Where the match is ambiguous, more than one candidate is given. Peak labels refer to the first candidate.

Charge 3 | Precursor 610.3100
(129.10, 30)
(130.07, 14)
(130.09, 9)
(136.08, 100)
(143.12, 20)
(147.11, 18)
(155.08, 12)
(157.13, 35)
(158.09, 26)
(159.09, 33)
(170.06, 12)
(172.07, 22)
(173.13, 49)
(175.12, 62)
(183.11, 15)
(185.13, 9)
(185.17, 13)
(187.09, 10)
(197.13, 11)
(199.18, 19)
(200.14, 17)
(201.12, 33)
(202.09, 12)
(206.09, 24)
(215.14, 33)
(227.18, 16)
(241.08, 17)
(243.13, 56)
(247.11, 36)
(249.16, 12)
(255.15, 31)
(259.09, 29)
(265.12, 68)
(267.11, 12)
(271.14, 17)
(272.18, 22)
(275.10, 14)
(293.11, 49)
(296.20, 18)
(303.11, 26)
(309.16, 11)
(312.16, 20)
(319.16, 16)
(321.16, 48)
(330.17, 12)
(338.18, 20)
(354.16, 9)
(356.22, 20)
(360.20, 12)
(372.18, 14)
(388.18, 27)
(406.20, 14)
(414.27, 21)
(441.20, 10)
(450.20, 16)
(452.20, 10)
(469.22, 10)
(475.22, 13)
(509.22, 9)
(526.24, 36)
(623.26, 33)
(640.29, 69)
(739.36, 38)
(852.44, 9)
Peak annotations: imm. Y = 136.08 | y1-17 = 158.09 | int. NG = 172.07 | int. LS-28 = 173.13 | y1 = 175.12 | int. LS-18 = 183.11 | int. IL-28 = 199.18 | int. LS = 201.12 | int. LE-28 = 215.14 | int. IL = 227.18 | int. EE-18 = 241.08 | int. LE = 243.13 | int. EE = 259.09 | a2 = 265.12 | int. VNG = 271.14 | b2-18 = 275.10 | b2 = 293.11 | int. NGM = 303.11 | int. SLE-18 = 312.16 | y2-17 = 321.16 | int. SLE = 330.17 | y2 = 338.18 | int. LEE-18 = 354.16 | int. LEE = 372.18 | b3-18 = 388.18 | b3 = 406.20 | y3-17 = 452.20 | y3 = 469.22 | y4-17 = 509.22 | y4 = 526.24 | y5-17 = 623.26 | y5 = 640.29 | y6 = 739.36 | y7 = 852.44
Peptide matches:
  EYILSLEELVNGMYR - firm
Modified residues: none | Chemical formula: C82H129N19O26S | Precursor mass error: +0.3 ppm | Backbone bonds with an ion: 9 of 14 | Source protein: Glypican-3 (GPC3, P51654) | Observed mass: 1827.908 Da | Order not shown by the fragments: E1-Y2, L4-E8

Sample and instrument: The analysed material came from Homo sapiens. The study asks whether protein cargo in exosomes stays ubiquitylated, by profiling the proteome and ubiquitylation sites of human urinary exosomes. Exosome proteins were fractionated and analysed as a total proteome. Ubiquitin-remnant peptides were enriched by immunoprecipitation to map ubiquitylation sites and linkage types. For digestion, trypsin was used. The method of fragmentation was HCD.